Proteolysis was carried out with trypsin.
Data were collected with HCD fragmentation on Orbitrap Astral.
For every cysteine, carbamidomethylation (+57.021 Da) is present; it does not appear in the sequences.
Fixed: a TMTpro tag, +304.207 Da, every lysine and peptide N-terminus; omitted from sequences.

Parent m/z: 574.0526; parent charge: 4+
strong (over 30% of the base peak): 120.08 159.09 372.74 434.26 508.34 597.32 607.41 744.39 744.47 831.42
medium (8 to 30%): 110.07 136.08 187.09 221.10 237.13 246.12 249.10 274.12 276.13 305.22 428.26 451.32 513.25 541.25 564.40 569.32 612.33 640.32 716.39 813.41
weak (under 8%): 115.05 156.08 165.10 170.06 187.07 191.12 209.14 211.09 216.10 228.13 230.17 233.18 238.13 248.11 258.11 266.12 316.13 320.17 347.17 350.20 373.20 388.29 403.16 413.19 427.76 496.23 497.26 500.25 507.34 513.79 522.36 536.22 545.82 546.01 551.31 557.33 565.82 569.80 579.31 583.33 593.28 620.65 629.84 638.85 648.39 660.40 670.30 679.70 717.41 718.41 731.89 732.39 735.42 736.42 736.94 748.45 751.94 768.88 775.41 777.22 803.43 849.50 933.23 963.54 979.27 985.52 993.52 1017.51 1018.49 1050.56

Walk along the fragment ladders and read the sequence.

The 4+ precursor ion, m/z 574.0526, has neutral mass 2292.181 Da.

The y ladder begins at 19.018 (water plus a proton) and is read from the C-terminus:
y1 451.32: +432.30 = K(+304.21)
y2 508.34: +57.02 = G
y3 607.41: +99.07 = V
y4 744.47: +137.06 = H
From the last y ion up to MH+: 1548.72 = a stretch of undetermined residues

b ladder (N-terminus first), start = proton (1.007):
b1 434.26: +433.25 = E with the terminal +304.21
b2 597.32: +163.06 = Y
b3 744.39: +147.07 = F
b4 831.42: +87.03 = S
b5 1017.51: +186.09 = W

Given the precursor mass, the b ion at 1017.51 and the y ion at 744.47 break bonds that are 532.22 apart: a stretch of undetermined residues

Putting the steps together: EYFSW(532.22 Da)HVGK. This is not a full sequence.

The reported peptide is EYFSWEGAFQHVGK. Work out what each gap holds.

The gap of 532.22 is EGAFQ, calculated 532.228.
Its calculated mass is 2292.182 Da, and the precursor gives 2292.181.

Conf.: 99%
Matched peaks:
Imm-W 159.09
Imm-F 120.08
y2 508.34
y3 607.41
b2 597.32
b1 434.26
b3 744.39
y4^2 372.74
b4 831.42
y4 744.47
Imm-H 110.07
b4-H2O 813.41
y1 451.32
int. FQ 276.13
Imm-Y 136.08
int. SW-CO 246.12
a3 716.39
int. SW 274.12
tag ion 305.22
a2 569.32
int. HV 237.13
y5-NH3^2 428.26
y7^2 545.82
y11^2 775.41
a4 803.43
int. FQH 413.19
y10^2 13C 732.39
y8-NH3^2 565.82
y9-H2O^2 629.84
y9^2 638.85
int. QH-CO 238.13
int. EG 187.07
y10^2 731.89
int. WE 316.13
int. EGA 258.11
int. HV-CO 209.14
b5 1017.51
b2-H2O 579.31
int. QH 266.12
int. SWE 403.16
y13^3 620.65